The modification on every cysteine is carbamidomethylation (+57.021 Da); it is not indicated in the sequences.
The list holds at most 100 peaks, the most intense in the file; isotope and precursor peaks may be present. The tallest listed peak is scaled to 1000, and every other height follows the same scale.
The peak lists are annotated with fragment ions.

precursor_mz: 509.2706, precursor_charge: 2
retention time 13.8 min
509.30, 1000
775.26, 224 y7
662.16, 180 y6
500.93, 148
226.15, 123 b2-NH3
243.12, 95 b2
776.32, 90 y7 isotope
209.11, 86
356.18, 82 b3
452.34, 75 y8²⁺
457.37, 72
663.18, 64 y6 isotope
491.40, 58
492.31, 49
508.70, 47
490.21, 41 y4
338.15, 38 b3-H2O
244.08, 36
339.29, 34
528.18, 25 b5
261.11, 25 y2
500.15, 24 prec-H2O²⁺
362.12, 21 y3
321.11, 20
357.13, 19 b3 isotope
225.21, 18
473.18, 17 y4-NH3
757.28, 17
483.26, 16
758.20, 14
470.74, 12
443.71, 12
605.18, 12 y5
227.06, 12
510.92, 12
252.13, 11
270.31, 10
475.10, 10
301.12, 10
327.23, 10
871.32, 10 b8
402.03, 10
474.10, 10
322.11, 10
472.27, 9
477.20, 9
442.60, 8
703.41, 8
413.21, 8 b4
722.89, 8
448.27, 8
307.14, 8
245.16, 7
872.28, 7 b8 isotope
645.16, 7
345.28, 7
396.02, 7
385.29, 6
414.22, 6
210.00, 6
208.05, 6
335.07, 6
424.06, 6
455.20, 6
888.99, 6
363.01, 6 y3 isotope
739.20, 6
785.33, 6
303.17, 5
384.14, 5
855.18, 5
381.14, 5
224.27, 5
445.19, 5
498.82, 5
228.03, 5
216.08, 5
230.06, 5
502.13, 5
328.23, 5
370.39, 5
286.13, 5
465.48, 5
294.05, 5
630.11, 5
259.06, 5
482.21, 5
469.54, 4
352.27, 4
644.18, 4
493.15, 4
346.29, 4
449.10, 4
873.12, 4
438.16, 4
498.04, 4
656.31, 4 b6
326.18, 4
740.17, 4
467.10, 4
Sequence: NKLGDQTNK 0.99
Molecular formula: C41H72N14O16
Precursor mass error: +1.5 ppm
Cleavages seen: 8 of 8
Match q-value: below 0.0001
From protein: Probable siderophore-binding lipoprotein YfiY (yfiY, O31567)
Species: Bacillus subtilis
Observed mass: 1016.527 Da
Stretches of unproven order: none

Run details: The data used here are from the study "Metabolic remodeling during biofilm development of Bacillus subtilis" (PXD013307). Sampled organism(s): Bacillus subtilis subsp. subtilis NCIB 3610 = ATCC 6051 = DSM 10. Sample conditions: strain: NCIB 3610; material: pellicle biofilm cells; time: 32 h. Digestion of the proteins employed trypsin. Dissociation method: HCD. Fragment tolerance: 0.5 m/z.